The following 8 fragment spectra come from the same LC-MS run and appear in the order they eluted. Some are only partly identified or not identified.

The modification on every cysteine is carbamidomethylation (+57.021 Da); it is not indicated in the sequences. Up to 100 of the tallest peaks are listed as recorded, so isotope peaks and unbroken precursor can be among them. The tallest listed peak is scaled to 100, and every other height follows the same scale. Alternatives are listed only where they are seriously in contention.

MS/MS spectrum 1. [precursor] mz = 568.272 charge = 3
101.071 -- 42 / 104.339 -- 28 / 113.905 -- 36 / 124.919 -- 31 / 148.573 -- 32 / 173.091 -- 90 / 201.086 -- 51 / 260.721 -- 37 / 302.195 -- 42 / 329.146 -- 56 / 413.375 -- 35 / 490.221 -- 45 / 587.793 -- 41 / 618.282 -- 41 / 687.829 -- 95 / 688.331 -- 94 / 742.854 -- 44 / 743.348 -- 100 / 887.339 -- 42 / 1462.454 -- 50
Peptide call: AEQAEADKK(gg)QAEDR
Conf.: 55%
Alternative assignments: AEQAEADK(gg)KQAEDR 35%
The fragments leave the site open.
Annotated peaks (best match): 743.348 = y12-NH3++ | 687.829 = y11++ | 688.331 = y11++ iso1 | 173.091 = a2+ | 329.146 = b3+ | 201.086 = b2+ | 490.221 = y4+ | 742.854 = y12-H2O++ | 101.071 = imm(Q) | 618.282 = y5+ | 587.793 = y9++

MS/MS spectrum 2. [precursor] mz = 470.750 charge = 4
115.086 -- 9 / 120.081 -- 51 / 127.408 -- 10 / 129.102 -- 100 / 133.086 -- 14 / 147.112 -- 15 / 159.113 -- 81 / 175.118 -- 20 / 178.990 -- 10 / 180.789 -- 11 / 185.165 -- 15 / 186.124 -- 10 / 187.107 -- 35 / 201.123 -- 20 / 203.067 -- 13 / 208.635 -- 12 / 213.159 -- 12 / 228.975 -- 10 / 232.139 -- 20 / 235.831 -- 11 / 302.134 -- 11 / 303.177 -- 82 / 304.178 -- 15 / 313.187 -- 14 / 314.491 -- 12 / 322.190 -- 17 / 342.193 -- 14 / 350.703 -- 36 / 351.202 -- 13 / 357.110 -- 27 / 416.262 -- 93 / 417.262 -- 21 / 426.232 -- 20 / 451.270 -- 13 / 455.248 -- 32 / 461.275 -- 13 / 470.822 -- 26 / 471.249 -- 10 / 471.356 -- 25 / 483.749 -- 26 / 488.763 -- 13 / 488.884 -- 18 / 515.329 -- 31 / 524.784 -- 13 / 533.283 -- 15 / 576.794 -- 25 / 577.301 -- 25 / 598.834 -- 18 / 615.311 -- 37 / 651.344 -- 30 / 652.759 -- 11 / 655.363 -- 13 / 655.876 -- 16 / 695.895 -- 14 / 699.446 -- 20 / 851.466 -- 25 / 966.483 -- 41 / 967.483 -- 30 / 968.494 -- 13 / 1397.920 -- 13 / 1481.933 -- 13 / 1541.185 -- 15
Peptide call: K(gg)KDEISVDSLDFNKK
Conf.: 60%
Alternative assignments: KK(gg)DEISVDSLDFNKK 35%
The fragments leave the site open.
Annotated peaks (best match): 129.102 = y1-H2O+ | 120.081 = imm(F) | 966.483 = y8+ | 615.311 = b4+ | 651.344 = y5+ | 967.483 = y8+ iso1 | 483.749 = y8++ | 577.301 = y10++ iso1 | 851.466 = y7+ | 576.794 = y10++ | 426.232 = y7++ | 147.112 = y1+ | 533.283 = y9++ | 968.494 = y8+ iso2 | 302.134 = int. SVD | 186.124 = b2++

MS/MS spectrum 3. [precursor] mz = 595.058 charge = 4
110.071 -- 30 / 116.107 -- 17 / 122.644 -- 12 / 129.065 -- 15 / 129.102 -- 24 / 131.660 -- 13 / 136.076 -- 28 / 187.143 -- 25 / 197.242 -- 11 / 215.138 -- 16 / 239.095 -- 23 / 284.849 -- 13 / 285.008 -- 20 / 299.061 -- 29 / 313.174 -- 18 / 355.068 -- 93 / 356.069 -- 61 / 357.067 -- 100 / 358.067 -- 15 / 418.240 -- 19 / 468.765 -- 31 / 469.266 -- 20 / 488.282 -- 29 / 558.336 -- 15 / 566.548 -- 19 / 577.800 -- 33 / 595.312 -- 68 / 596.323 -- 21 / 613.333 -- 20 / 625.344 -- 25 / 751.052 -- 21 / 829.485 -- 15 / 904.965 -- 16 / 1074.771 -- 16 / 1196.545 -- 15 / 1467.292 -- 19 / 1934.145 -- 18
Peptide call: AGAK(gg)LDIQDKDGDTPLHEALR
Conf.: 60%
Alternative assignments: AGAKLDIQDK(gg)DGDTPLHEALR 25%
The fragments leave the site open.
Annotated peaks (best match): 577.800 = b10++ | 468.765 = y8++ | 110.071 = imm(H) | 488.282 = y4+ | 625.344 = y5+ | 469.266 = y8++ iso1 | 418.240 = y7++ | 313.174 = y5++ | 129.065 = b2+

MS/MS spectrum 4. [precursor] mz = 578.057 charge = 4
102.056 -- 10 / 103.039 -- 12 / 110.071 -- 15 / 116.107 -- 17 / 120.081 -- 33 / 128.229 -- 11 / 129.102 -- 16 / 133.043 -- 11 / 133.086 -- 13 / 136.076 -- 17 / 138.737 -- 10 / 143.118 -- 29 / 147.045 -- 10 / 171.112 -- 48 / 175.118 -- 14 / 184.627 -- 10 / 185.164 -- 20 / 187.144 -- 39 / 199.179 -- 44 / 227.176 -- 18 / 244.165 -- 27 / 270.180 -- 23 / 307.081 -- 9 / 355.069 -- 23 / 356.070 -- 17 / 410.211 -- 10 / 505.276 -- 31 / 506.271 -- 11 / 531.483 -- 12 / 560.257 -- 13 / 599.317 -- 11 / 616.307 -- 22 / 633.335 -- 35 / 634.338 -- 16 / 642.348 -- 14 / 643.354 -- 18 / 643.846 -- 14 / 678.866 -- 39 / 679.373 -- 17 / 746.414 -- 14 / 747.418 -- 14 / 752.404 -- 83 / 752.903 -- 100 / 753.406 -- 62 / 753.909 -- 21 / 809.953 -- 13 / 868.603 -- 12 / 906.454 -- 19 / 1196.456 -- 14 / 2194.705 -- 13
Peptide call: VAVLDGK(gg)HTGPITCLQFNPK
Conf.: 90%
Annotated peaks: 171.112 = b2+ | 633.335 = y5+ | 120.081 = imm(F) | 505.276 = y4+ | 143.118 = a2+ | 244.165 = y2+ | 270.180 = b3+ | 616.307 = y5-NH3+ | 906.454 = y7+ | 643.354 = b12-NH3++ | 634.338 = y5+ iso1 | 129.102 = y1-H2O+ | 110.071 = imm(H) | 746.414 = y6+ | 133.043 = imm(C(cam))

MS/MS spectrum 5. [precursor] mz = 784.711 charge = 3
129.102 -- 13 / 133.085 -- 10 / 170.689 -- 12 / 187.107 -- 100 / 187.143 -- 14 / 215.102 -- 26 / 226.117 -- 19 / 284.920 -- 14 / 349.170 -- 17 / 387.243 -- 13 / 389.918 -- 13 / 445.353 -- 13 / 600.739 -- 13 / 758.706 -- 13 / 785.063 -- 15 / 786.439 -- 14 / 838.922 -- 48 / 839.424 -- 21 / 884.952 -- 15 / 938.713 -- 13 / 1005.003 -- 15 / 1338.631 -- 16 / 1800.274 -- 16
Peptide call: DVEGSTSPQIGDK(gg)VEFSISDK
Conf.: 90%
Annotated peaks: 187.107 = a2+ | 838.922 = y14++ | 215.102 = b2+ | 839.424 = y14++ iso1 | 226.117 = int. PQ | 349.170 = y3+ | 129.102 = y1-H2O+

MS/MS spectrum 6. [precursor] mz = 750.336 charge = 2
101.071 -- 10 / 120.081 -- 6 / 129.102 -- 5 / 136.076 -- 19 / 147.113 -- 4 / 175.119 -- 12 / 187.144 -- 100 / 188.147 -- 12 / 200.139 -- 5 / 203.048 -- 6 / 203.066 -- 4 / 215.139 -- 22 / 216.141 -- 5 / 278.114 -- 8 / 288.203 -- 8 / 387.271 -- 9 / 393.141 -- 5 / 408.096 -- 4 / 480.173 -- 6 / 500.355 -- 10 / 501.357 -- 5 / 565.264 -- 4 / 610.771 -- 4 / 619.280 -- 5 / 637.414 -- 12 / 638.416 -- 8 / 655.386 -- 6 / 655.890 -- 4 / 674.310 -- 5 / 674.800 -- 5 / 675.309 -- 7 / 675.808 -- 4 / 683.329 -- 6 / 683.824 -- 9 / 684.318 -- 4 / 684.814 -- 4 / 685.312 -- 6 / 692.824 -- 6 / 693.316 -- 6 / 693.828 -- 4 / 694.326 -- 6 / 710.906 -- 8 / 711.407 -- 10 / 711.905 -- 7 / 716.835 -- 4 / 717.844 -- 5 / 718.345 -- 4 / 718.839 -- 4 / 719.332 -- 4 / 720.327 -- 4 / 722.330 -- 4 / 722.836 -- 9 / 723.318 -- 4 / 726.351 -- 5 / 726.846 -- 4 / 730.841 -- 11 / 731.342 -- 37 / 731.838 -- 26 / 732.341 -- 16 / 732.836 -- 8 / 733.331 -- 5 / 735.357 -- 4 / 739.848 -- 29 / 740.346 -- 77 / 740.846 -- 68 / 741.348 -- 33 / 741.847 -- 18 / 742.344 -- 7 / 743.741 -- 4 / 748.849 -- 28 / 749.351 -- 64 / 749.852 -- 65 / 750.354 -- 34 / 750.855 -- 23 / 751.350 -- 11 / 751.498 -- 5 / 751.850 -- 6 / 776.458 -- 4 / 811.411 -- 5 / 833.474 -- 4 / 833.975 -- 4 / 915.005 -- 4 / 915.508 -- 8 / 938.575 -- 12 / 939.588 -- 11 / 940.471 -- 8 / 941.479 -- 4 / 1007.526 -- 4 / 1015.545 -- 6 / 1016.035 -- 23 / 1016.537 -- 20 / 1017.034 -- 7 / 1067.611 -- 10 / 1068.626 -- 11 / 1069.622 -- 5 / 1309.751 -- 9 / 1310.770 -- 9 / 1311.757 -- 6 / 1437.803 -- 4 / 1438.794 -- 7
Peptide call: (ac)-CDK(gg)EFM(ox)WALK
Conf.: 90%
Annotated peaks: 940.471 = y7+ | 120.081 = imm(F) | 203.048 = b1+ | 129.102 = y1-H2O+ | 811.411 = y6+ | 147.113 = y1+ | 941.479 = y7+ iso1

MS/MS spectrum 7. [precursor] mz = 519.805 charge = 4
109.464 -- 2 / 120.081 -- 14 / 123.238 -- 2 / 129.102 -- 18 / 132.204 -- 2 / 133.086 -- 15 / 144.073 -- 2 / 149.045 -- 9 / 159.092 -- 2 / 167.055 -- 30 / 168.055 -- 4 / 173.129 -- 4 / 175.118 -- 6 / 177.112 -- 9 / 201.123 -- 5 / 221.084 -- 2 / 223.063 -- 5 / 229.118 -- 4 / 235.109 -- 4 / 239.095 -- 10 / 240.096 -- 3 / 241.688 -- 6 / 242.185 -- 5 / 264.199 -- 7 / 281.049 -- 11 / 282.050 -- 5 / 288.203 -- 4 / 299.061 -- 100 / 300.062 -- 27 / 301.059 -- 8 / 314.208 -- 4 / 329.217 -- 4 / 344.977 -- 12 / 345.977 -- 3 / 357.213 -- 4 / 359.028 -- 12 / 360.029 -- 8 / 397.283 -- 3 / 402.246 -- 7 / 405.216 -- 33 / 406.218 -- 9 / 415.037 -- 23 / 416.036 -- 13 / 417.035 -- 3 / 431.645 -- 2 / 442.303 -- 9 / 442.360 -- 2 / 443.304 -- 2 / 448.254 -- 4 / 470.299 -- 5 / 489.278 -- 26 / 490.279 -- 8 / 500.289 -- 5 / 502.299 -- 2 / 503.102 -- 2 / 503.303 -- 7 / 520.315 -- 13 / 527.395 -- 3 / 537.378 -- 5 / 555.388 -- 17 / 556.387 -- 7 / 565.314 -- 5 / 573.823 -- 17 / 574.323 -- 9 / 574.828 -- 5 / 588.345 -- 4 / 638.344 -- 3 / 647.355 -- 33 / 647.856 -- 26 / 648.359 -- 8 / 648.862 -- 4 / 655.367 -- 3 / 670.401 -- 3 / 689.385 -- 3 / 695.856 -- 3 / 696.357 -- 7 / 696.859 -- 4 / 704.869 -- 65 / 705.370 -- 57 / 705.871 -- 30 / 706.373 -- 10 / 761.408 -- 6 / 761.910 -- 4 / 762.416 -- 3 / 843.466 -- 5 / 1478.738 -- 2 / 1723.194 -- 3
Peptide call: LKSLLIDFFRGPTVSNIR
Conf.: 99%
Annotated peaks: 704.869 = y12++ | 705.370 = y12++ iso1 | 647.355 = y11++ | 705.871 = y12++ iso2 | 489.278 = y4+ | 647.856 = y11++ iso1 | 573.823 = y10++ | 555.388 = b5+ | 120.081 = imm(F) | 706.373 = y12++ iso3 | 442.303 = b4+ | 574.323 = y10++ iso1 | 490.279 = y4+ iso1 | 648.359 = y11++ iso2 | 556.387 = b5+ iso1 | 696.357 = y12-NH3++ | 402.246 = y3+ | 175.118 = y1+ | 761.408 = y13++ | 843.466 = y8+ | 242.185 = b2+ | 574.828 = y10++ iso2 | 537.378 = b5-H2O+ | 500.289 = y9++ | 565.314 = y10-NH3++ | 761.910 = y13++ iso1 | 588.345 = y5+ | 329.217 = b3+ | 696.859 = y12-NH3++ iso1 | 648.862 = y11++ iso3 | 288.203 = y2+ | 314.208 = int. SLL | 689.385 = y6+ | 762.416 = y13++ iso2 | 638.344 = y11-H2O++ | 695.856 = y12-H2O++ | 443.304 = b4+ iso1

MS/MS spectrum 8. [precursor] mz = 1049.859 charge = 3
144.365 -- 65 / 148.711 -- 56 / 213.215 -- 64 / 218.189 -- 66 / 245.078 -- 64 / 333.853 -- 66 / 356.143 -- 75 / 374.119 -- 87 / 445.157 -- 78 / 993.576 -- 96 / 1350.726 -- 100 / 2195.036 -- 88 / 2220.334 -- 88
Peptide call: (ac)-SDEASAITSYEK(gg)FLTPEEPFPLLGPPR
Conf.: 60%
Annotated peaks: 993.576 = y9+ | 374.119 = b3+ | 445.157 = b4+ | 356.143 = int. PEE | 245.078 = b2+

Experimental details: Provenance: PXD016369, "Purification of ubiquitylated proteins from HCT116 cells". Source species: Homo sapiens. Experimental condition: strain: HCT116; material: cells; health: colon carcinoma; treatment: untreated; dose: 0 M; time: 0 min; extract: di-Gly peptide enrichment of TUBE-captured ubiquitylated proteins. The digesting enzyme was trypsin. Recorded on Q Exactive.